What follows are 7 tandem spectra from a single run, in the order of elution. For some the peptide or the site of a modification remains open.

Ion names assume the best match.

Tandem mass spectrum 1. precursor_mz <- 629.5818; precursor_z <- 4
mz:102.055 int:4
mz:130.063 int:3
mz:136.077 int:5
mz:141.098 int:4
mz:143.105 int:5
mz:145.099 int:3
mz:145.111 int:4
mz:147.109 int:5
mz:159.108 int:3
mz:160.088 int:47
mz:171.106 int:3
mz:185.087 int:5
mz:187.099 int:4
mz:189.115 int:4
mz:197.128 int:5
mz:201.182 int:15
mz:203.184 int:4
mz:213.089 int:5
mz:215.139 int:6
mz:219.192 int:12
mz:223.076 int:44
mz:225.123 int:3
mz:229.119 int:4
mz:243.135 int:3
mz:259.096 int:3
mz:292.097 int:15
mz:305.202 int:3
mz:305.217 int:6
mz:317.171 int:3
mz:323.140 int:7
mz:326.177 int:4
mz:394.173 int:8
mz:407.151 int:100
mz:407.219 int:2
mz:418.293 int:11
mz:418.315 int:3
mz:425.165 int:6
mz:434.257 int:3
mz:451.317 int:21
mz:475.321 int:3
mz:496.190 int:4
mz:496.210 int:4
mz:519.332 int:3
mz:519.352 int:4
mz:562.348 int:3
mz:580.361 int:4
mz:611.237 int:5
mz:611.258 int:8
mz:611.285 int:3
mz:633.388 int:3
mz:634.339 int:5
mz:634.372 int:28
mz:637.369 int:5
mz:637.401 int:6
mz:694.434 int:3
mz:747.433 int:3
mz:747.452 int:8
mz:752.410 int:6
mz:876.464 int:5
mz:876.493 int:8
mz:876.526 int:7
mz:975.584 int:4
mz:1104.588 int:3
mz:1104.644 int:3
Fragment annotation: 451.317 = y1 +K[iTRAQ8plex], 580.361 = y2 +E, 752.410 = y4 +N[Deamidated]G, 418.293 = b1 +[iTRAQ8plex]-L, 519.352 = b2 +T, 634.372 = b3 +D, 747.452 = b4 +I, 876.493 = b5 +E, 975.584 = b6 +V, 1104.588 = b7 +E, 562.348 = y2-H2O, 102.055 = imm(E)
Peptide: [iTRAQ8plex]-LTDIEVELTEMNAN[Deamidated]GEK[iTRAQ8plex]
ID confidence: good, 95%
Next best: -
Modifications: an iTRAQ 8-plex tag on the N-terminus, deamidation on N14 and an iTRAQ 8-plex tag on K17
Mass error: -0.1 ppm
Measured neutral mass: 2514.298 Da

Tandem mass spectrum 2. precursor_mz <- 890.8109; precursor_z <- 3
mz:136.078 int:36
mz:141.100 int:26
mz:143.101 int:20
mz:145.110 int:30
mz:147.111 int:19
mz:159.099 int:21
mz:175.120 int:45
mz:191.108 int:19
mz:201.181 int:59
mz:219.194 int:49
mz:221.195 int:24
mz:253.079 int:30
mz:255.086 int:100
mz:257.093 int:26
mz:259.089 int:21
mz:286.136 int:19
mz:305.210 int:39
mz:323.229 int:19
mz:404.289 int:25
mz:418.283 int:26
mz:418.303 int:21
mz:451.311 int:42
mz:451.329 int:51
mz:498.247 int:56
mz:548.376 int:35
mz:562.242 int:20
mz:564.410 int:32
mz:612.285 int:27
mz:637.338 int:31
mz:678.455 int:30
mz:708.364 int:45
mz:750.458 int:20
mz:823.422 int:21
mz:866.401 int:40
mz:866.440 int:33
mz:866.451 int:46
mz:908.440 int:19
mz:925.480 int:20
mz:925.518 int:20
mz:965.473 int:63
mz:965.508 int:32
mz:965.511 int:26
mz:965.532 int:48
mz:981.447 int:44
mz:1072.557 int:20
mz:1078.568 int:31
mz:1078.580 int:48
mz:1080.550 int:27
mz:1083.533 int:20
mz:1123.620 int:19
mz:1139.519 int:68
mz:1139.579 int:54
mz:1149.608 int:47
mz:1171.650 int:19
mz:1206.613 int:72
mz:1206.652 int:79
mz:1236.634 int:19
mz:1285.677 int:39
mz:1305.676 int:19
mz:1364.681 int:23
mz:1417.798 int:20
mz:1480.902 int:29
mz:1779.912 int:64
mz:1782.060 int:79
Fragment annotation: 175.120 = y1 +R, 637.338 = y5, 708.364 = y6 +A, 981.447 = y9 +GTN[Deamidated], 1139.519 = y11 +GT, 866.440 = b5, 965.508 = b6 +V, 1078.580 = b7 +I, 1149.608 = b8 +A, 1206.652 = b9 +G, 1072.557 = y21-H2O^2+, 136.078 = imm(Y)
Peptide: [iTRAQ8plex]-FGNQDVIAGVILGTGTN[Deamidated]AAYVER
ID confidence: good, 85%
Next best: other, speculative, 15%
Modifications: an iTRAQ 8-plex tag on the N-terminus and deamidation on N17
Mass error: +5.3 ppm
Measured neutral mass: 2669.411 Da

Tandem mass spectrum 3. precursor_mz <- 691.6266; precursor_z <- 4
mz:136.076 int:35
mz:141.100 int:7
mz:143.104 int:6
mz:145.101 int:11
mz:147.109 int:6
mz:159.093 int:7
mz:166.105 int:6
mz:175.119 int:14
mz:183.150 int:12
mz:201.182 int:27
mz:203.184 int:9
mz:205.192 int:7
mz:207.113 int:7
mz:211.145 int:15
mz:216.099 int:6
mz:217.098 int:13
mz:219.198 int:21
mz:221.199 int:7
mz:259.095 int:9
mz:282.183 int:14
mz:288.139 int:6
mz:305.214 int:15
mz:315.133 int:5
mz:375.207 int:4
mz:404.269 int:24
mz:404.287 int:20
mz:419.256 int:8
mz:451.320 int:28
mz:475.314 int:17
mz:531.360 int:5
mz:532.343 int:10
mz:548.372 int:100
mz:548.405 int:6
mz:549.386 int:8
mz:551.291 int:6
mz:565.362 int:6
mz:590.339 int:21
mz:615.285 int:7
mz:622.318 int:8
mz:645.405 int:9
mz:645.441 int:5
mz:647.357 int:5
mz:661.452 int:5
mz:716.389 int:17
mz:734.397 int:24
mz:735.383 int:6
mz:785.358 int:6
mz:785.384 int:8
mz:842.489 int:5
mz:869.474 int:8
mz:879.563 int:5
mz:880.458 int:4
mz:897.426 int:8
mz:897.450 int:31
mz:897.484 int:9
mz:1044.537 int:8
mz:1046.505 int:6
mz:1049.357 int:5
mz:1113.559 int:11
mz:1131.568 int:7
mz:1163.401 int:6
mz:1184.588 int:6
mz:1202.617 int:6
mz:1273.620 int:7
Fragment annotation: 451.320 = y1 +K[iTRAQ8plex], 548.372 = y2 +P, 661.452 = y3 +L, 879.563 = y5 +AF, 404.287 = b1 +[iTRAQ8plex]-V, 475.314 = b2 +A, 590.339 = b3 +N[Deamidated], 647.357 = b4 +G, 734.397 = b5 +S, 897.450 = b6 +Y, 1044.537 = b7 +F, 1131.568 = b8 +S, 1202.617 = b9 +A, 1273.620 = b10 +A, 716.389 = b5-H2O, 1113.559 = b8-H2O, 1184.588 = b9-H2O, 183.150 = internal PL-CO, 211.145 = internal PL, 216.099 = internal SQ, 282.183 = internal PLA, 136.076 = imm(Y), 305.214 = intact tag
Peptide: [iTRAQ8plex]-VAN[Deamidated]GSYFSAASQADPLAFLPK[iTRAQ8plex]
ID confidence: firm, 98%
Next best: -
Modifications: an iTRAQ 8-plex tag on the N-terminus, deamidation on N3 and an iTRAQ 8-plex tag on K21
Mass error: +1.2 ppm
Species: Arachis hypogaea
Measured neutral mass: 2762.477 Da

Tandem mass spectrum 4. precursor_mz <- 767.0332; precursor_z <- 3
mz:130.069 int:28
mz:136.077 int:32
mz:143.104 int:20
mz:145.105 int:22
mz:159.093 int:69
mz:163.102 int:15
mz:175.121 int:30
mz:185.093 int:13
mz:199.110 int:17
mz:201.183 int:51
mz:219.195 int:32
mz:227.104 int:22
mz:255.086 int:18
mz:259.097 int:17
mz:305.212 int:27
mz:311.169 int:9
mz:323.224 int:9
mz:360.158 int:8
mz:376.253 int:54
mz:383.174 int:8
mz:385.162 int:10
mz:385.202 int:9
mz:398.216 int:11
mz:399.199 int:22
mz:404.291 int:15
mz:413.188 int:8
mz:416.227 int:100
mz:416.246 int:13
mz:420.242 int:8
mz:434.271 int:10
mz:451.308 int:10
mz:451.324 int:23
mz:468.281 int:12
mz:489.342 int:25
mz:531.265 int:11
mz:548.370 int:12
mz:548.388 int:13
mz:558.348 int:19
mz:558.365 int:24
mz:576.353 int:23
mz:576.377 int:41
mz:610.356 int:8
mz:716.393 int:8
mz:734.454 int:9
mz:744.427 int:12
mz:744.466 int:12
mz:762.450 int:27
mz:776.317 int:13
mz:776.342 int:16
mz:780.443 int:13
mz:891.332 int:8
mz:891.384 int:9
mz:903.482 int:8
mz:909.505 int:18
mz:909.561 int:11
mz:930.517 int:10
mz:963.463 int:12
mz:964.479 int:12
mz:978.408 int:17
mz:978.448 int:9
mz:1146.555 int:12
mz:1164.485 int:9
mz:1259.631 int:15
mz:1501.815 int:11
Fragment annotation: 175.121 = y1 +R, 416.227 = y4 +PSG, 531.265 = y5 +D, 776.342 = y7 +NM, 891.384 = y8 +N[Deamidated], 978.408 = y9 +S, 1164.485 = y10 +W, 376.253 = b1 +[iTRAQ8plex]-A, 489.342 = b2 +L, 576.377 = b3 +S, 762.450 = b4 +W, 909.505 = b5 +F, 398.216 = y4-H2O, 399.199 = y4-NH3, 558.348 = b3-H2O, 744.427 = b4-H2O, 548.370 = a3, 734.454 = a4, 185.093 = internal PS, 199.110 = internal PE-CO, 227.104 = internal PE, 413.188 = internal PEW, 159.093 = imm(W)
Peptide: [iTRAQ8plex]-ALSWFPEWSN[Deamidated]NMDPSGR
ID confidence: firm, 98%
Next best: -
Modifications: an iTRAQ 8-plex tag on the N-terminus and deamidation on N10
Mass error: +4.1 ppm
Measured neutral mass: 2298.078 Da

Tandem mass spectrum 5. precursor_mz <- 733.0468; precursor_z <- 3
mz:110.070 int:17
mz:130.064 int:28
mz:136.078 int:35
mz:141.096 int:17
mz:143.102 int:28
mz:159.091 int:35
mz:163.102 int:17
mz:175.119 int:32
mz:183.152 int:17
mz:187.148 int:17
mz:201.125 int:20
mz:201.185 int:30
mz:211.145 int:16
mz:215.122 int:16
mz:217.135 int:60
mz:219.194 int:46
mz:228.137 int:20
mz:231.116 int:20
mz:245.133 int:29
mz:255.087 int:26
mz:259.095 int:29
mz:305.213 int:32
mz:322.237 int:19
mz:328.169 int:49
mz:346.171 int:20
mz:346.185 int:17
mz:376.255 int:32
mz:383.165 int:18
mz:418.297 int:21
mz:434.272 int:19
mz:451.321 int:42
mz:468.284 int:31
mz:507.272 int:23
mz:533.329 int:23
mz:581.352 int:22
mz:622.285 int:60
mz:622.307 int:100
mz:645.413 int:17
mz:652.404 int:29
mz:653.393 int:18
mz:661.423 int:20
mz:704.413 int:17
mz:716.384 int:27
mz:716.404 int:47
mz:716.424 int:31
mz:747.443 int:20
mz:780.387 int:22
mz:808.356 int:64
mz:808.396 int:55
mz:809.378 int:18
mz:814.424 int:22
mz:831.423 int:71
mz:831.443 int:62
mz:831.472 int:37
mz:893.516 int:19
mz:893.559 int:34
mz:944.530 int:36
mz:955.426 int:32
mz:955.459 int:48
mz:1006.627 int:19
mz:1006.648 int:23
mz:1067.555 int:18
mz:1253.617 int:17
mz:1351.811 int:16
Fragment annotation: 175.119 = y1 +R, 716.404 = y7, 831.423 = y8 +N[Deamidated], 944.530 = y9 +L, 507.272 = b2 +[iTRAQ8plex]-SD, 622.307 = b3 +D, 955.459 = b5 +WF, 1253.617 = b8 +LNA, 159.091 = imm(W), 305.213 = intact tag
Peptide: [iTRAQ8plex]-SDDWFLNALN[Deamidated]GSGLLNR
ID confidence: fair, 80%
Next best: other, speculative, 20%
Measured neutral mass: 2196.119 Da

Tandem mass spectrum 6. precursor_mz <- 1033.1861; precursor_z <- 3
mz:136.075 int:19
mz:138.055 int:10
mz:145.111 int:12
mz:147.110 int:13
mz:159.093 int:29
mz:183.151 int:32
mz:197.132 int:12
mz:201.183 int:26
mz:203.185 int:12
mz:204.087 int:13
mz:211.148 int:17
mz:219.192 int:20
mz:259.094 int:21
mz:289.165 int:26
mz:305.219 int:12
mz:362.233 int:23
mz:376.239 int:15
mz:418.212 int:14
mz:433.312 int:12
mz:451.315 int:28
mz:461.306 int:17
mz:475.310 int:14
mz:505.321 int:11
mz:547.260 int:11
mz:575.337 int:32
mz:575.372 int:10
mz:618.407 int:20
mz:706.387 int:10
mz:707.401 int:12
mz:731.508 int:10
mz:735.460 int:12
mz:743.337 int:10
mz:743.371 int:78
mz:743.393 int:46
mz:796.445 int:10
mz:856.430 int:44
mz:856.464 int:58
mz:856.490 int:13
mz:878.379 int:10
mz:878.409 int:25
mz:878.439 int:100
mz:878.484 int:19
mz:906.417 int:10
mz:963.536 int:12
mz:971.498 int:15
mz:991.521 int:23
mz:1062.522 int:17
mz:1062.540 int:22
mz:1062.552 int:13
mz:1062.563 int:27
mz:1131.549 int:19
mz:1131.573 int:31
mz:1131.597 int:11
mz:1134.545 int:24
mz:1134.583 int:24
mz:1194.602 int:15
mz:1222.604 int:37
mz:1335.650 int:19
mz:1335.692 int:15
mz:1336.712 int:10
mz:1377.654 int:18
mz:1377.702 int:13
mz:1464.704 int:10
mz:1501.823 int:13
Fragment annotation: 289.165 = y2 +NR, 418.212 = y3 +E, 547.260 = y4 +E, 743.371 = y6 +PV, 856.464 = y7 +L, 971.498 = y8 +D, 1134.545 = y9 +Y, 1377.654 = y11 +GW, 1464.704 = y12 +S, 362.233 = b1 +[iTRAQ8plex]-G, 461.306 = b2 +V, 575.337 = b3 +N, 706.387 = b4 +M, 878.439 = b6 +GD, 991.521 = b7 +L, 1062.552 = b8 +A, 1222.604 = b9 +C[Carbamidomethyl], 1335.650 = b10 +L, 433.312 = a2, 1194.602 = a9, 197.132 = internal PV, 259.094 = internal EE, 136.075 = imm(Y), 159.093 = imm(W)
Peptide: [iTRAQ8plex]-GVNMGDLAC[Carbamidomethyl]LPISSGWYDLPVEENR at M+1
ID confidence: firm, 99%
Next best: -
Modifications: an iTRAQ 8-plex tag on the N-terminus and carbamidomethylation on C9
Species: Arachis hypogaea
Measured neutral mass: 3096.536 Da (M+1 peak)

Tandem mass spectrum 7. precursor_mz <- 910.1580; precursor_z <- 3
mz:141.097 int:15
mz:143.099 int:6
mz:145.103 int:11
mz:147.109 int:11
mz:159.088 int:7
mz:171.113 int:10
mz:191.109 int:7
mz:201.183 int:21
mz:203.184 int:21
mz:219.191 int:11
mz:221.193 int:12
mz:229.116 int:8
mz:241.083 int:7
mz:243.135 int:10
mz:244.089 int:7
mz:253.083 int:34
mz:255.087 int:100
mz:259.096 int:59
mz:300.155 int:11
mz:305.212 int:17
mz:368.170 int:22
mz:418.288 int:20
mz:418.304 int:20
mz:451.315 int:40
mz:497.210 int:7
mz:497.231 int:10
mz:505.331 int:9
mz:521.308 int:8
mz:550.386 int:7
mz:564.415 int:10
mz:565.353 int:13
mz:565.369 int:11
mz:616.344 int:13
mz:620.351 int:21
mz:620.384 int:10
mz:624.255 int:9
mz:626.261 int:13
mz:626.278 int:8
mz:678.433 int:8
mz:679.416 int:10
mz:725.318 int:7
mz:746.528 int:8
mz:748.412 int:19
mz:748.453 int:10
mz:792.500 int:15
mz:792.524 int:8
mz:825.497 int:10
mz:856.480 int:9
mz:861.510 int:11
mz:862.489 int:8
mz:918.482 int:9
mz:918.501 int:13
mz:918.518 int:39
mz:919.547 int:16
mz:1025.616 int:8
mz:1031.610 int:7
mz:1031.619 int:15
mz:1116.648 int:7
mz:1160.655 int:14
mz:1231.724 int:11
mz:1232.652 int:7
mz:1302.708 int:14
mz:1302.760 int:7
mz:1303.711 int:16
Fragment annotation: 451.315 = y1 +K[iTRAQ8plex], 565.369 = y2 +N, 678.433 = y3 +L, 418.304 = b1 +[iTRAQ8plex]-L, 505.331 = b2 +S, 620.351 = b3 +N[Deamidated], 748.412 = b4 +Q, 861.510 = b5 +L, 918.518 = b6 +G, 1031.610 = b7 +L, 1160.655 = b8 +E, 1302.708 = b10 +AA, 300.155 = internal GLE, 305.212 = intact tag, 1303.711 = b10 isotope
Peptide: [iTRAQ8plex]-LSN[Deamidated]QLGLEAAVEATAEFLNK[iTRAQ8plex] at M+1
ID confidence: good, 90%
Next best: -
Modifications: an iTRAQ 8-plex tag on the N-terminus, deamidation on N3 and an iTRAQ 8-plex tag on K20
Species: Arachis hypogaea
Measured neutral mass: 2727.452 Da (M+1 peak)

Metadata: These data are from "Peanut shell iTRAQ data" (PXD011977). The sample derives from Arachis hypogaea. Sample details: run type: fraction series; material: shell; extract: high-pH reversed-phase peptide fraction; itraq channels: mixed treatment conditions. Proteins were cut into peptides with trypsin. Analysis was carried out on TripleTOF 5600.